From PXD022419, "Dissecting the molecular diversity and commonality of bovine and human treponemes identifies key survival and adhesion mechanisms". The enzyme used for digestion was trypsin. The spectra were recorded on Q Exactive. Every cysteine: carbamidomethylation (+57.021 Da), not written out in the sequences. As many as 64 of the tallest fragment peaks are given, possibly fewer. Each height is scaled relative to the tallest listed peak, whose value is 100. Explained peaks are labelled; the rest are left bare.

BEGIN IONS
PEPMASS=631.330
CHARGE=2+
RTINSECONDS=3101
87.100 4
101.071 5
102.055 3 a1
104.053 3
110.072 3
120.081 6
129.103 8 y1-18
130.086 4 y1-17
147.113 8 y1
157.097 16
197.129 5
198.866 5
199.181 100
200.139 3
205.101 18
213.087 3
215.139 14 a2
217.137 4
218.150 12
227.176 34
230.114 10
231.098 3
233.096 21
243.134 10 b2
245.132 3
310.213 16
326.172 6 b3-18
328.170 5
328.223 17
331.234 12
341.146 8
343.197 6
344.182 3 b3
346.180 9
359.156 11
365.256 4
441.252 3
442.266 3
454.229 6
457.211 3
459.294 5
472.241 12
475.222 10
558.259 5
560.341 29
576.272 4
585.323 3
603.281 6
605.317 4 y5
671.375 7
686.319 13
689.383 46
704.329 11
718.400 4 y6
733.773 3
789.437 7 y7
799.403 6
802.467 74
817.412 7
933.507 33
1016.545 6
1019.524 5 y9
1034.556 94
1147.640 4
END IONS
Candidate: ELTEALDTLEK (confidence 0.90)
Chemical formula: C54H92N12O22; Intensity explained: 9%; Cleavages seen: 6 of 10; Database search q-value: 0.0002; Order not shown by the fragments: E1-L2, D7-E10
Another precursor seems to contribute: LITMIETQIAK (2+), giving 218.150 [y2], 227.176 [b2], 328.223 [b3], 331.234 [y3], 459.294 [y4], 560.341 [y5], 689.383 [y6], 802.467 [y7], 933.507 [y8], 1034.556 [y9], 1147.640 [y10]